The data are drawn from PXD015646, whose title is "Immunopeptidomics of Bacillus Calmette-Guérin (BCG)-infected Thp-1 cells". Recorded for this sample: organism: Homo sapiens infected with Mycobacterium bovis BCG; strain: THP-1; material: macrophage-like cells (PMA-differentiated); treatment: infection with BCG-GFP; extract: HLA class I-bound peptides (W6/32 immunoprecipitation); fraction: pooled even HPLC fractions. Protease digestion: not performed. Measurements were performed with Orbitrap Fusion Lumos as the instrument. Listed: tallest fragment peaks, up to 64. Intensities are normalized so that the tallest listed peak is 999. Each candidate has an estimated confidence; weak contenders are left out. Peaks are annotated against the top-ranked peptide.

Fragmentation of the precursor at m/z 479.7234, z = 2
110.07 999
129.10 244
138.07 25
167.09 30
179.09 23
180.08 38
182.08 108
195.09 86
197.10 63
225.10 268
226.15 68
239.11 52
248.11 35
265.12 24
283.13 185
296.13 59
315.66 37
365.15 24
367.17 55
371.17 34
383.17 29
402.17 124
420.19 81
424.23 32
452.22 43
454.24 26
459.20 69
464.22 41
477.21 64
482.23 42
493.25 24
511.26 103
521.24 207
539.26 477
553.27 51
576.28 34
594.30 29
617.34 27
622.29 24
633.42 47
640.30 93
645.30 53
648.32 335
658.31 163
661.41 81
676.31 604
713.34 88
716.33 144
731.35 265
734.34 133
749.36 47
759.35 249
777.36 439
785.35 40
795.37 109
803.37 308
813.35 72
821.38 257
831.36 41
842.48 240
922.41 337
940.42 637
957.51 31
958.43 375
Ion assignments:
  182.08 y1 +Y
  283.13 y2 +T
  420.19 y3 +H
  477.21 y4 +G
  576.28 y5 +V
  734.34 y7 +AS
  821.38 y8 +S
  225.10 b2 +HS
  296.13 b3 +A
  383.17 b4 +S
  482.23 b5 +V
  539.26 b6 +G
  676.31 b7 +H
  777.36 b8 +T
  265.12 y2-H2O
  402.17 y3-H2O
  459.20 y4-H2O
  645.30 y6-H2O
  716.33 y7-H2O
  803.37 y8-H2O
  365.15 b4-H2O
  464.22 b5-H2O
  521.24 b6-H2O
  658.31 b7-H2O
  759.35 b8-H2O
  197.10 a2
  454.24 a5
  511.26 a6
  648.32 a7
  749.36 a8
  958.43 precursor
  167.09 internal GH-CO
  195.09 internal GH
  239.11 internal HT
  110.07 imm(H)
Candidates, best first:
* HSASVGHTY, very high, 99%
Modifications: none
Precursor mass error: +1.9 ppm
Precursor neutral mass: 957.432 Da